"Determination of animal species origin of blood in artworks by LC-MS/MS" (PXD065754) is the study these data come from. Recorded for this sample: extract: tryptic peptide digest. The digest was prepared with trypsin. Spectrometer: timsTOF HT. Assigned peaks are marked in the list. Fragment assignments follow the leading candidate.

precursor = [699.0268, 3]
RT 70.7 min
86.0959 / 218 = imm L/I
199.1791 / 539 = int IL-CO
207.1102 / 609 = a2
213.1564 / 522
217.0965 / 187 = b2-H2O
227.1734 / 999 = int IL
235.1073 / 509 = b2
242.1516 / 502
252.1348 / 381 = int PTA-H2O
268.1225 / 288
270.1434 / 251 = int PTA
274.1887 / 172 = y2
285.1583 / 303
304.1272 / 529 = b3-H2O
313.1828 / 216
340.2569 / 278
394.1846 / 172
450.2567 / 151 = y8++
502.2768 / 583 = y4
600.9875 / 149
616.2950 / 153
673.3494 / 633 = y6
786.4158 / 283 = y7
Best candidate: FSSFGNLSSPTAILGNPMVR (probable)
Calculated mass: 2094.0568 Da
Precursor mass error: +0.8 ppm
Bond coverage: 6 of 19
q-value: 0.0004
Measured neutral mass: 2094.059 Da
Order not fixed by the main ion series: F1-S2, S3-A12, G15-N16, P17-M18, V19-R20